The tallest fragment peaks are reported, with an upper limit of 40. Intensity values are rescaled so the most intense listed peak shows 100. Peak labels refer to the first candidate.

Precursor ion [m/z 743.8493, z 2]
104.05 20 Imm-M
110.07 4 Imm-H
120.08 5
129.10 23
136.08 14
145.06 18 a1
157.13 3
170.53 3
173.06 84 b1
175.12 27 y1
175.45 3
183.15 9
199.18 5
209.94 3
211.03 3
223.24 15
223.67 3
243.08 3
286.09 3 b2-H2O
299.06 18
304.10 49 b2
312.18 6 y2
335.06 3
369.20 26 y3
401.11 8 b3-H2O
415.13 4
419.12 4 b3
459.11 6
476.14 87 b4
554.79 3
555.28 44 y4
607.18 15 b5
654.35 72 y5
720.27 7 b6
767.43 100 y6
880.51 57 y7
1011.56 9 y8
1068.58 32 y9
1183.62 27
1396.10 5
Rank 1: (carb)-EMDGMIIVWGHR
Conf.: very likely
Modified residues: carbamylation on the N-terminus
Molecular formula: C64H99N19O18S2
Calculated mass: 1485.6857 Da
Error: -1.1 ppm
Backbone bonds with an ion: 11 of 11
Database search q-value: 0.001
Measured neutral mass: 1485.684 Da
Order not fixed by the main ion series: none

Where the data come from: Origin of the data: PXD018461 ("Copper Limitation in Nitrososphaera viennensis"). Sample source (organism): Nitrososphaera viennensis EN76. Biomass filtered, bead-beating lysis, TRIzol protein extraction, methanol/acetone wash, in-solution Lys-C/trypsin digestion, desalting; 0.5 µg peptides on EASY-Spray C18, label-free DDA HCD on Q Exactive Plus. Sample conditions: strain: EN76; material: cells; treatment: copper limitation (TETA chelator); time: 13 days; extract: TRIzol protein extract. The peptides result from digestion with trypsin. Analysis was carried out on Q Exactive Plus. The peak lists were processed by MaxQuant, which moves fragments of known charge to their 1+ m/z.